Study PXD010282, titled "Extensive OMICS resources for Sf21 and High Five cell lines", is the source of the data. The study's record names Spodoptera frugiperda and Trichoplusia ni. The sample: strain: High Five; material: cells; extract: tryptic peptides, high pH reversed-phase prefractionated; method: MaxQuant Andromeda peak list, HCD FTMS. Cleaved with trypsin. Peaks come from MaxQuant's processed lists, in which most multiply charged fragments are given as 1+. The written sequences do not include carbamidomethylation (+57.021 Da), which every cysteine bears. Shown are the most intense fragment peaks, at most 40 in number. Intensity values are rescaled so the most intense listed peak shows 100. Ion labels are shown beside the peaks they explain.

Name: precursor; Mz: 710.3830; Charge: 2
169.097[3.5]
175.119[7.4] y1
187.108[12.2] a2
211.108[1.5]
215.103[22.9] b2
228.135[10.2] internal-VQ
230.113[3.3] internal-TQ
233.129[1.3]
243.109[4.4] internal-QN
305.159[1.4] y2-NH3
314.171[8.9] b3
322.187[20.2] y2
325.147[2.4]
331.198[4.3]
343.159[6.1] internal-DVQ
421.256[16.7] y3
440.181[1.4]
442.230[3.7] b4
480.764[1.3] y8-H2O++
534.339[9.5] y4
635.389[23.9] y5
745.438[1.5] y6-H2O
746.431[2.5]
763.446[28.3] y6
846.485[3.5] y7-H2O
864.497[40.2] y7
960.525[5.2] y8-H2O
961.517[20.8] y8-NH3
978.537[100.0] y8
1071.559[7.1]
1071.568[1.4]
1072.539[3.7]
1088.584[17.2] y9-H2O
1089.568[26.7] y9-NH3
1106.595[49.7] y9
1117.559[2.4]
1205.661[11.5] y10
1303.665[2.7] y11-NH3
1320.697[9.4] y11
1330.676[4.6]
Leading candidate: VDVQNTQTLVFR
Confidence: high
PTMs: none
Error: -0.2 ppm
Matched intensity: 93%
Observed mass: 1418.751 Da
Order not shown by the fragments: none